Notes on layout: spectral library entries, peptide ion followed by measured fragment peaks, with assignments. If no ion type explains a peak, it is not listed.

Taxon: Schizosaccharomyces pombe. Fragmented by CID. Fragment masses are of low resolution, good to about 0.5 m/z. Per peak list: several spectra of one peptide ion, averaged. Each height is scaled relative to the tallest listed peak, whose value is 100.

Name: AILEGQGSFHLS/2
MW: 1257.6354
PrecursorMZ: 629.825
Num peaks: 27
298.2 8 b3
356.3 9 y3
427.3 11 b4
481.2 8 y9^2
484.3 7 b5
503.3 17 y4
520.9 21 b10^2
537.8 87 y10^2
577.4 40 b11^2
590.3 21 y5
594.3 32 y11^2 or b6-H2O
612.3 38 b6
613.3 12 b6 iso1
620.7 100 p-H2O^2
647.4 38 y6
669.4 8 b7
738.4 8 b8-H2O
756.3 9 b8
758.3 7 y7-NH3
775.5 10 y7
832.4 81 y8
833.5 17 y8 iso1
943.5 8 y9-H2O
961.4 38 y9
1040.6 19 b10
1074.4 31 y10
1075.5 8 y10 iso1
Match confidence: confident

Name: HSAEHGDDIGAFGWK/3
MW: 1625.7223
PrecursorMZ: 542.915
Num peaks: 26
281.7 16 b5^2
310.2 7 b6^2
358.7 17 b7-H2O^2
367.7 15 b7^2
390.2 9 y3
416.3 60 b8-H2O^2
425.2 100 b8^2 or b4
472.8 21 b9-H2O^2
481.8 21 b9^2
501.4 13 b10-H2O^2
510.2 18 b10^2
601.7 12 y11^2
608.3 8 y5
610.4 6 b12-H2O^2
647.7 14 b13^2
665.3 80 y6
702.1 9 y13^2
745.5 29 y14^2
778.4 24 y7
779.5 10 y7 iso1
849.2 7 b8
893.4 15 y8
894.5 8 y8 iso1
1008.4 6 y9
1065.4 18 y10
1066.4 9 y10 iso1
Match confidence: confident